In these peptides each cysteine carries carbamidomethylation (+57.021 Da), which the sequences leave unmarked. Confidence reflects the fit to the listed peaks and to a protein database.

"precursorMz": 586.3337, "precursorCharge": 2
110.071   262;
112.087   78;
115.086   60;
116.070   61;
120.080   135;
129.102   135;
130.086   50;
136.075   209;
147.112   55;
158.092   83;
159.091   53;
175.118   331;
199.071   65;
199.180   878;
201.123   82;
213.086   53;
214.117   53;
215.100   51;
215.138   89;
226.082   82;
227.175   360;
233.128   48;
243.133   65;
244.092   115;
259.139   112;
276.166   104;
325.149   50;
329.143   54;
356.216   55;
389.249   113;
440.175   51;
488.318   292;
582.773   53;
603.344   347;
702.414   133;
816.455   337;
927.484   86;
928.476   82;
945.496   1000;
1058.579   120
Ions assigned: y8 (945.50) | a2 (199.18) | b2 (227.18) | y5 (603.34) | y7 (816.46) | y1 (175.12) | y4 (488.32) | y6 (702.41) | y9 (1058.58) | int. EN (244.09) | y3 (389.25) | y2-NH3 (259.14) | y2 (276.17) | int. IT (215.14) | y8-H2O (927.48) | y1-NH3 (158.09) | int. EN-H2O (226.08) | y8-NH3 (928.48) | Imm-R-NH3 (112.09) | int. IE (243.13) | b3 (356.22) | int. NVD (329.14) | int. NV (214.12) | int. VD (215.10)
Peptide: IIENVDVITR
Conf.: very high
Modifications: none
Molecular formula: C51H90N14O17
Precursor mass error: -6.8 ppm
Explained intensity: 78%
Bonds covered: 9 of 9
Source protein: Actin-related protein 8 (ACTR8, Q9H981)
Location: 566-575
Neutral mass: 1170.653 Da
Order not shown by the fragments: none

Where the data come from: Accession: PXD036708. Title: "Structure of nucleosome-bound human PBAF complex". The biological material was derived from Homo sapiens. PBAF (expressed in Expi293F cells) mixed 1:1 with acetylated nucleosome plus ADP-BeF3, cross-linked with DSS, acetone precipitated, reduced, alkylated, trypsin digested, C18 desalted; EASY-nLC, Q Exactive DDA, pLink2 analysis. Conditions of this sample: strain: Expi293F; material: purified recombinant PBAF complex bound to acetylated nucleosome; treatment: DSS cross-linking with ADP-BeF3. The enzyme used for digestion was trypsin. Recorded with HCD fragmentation (instrument: Q Exactive).